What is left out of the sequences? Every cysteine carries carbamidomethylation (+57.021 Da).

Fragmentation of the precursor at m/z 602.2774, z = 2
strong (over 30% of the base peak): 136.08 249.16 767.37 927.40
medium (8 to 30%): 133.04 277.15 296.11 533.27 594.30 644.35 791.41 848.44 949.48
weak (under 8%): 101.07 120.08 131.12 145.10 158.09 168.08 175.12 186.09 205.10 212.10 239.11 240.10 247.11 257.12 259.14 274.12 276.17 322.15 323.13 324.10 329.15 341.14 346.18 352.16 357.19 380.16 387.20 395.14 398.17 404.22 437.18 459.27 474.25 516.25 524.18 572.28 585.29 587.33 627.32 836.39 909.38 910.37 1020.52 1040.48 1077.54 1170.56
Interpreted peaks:
- 101.07: Q immonium
- 133.04: C(cam) immonium
- 136.08: Y immonium
- 158.09: y1-NH3
- 175.12: y1
- 249.16: a2
- 259.14: b2-H2O
- 274.12: IC internal
- 276.17: y2
- 277.15: b2
- 296.11: CY-CO internal
- 324.10: CY internal
- 387.20: y3-NH3
- 395.14: CYA internal
- 404.22: y3
- 437.18: b3
- 516.25: y4-NH3
- 524.18: CYAE internal
- 533.27: y4
- 767.37: y6
- 909.38: y7-H2O
- 910.37: b7-H2O
- 927.40: y7
- 1040.48: y8
Putative IDs:
1) YICYAEQTR, firm
Mods: only the fixed ones
Chemical formula: C52H78N14O17S
Matched intensity: 65%
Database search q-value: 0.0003

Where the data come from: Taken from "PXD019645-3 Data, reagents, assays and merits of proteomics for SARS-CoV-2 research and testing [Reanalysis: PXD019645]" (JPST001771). The sample: material: cells. The proteins underwent trypsin digestion. Data were collected on Orbitrap Fusion Lumos.